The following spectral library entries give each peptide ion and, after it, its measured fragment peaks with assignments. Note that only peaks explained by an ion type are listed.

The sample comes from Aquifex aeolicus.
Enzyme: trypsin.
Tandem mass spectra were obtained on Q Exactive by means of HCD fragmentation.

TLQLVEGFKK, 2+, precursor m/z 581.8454
187.144 / 999 [a2]
197.128 / 96 [b2-18]
215.139 / 233 [b2]
229.118 / 103 [VE internal]
242.150 / 145 [LQ internal]
343.198 / 262 [b3]
465.773 / 229 [y8-18^2+]
466.268 / 260 [y8-17^2+]
479.297 / 202 [y4]
608.344 / 153 [y5]
707.407 / 355 [y6]
820.489 / 466 [y7]
931.525 / 290 [y8-17]
948.555 / 445 [y8]
Confidence: high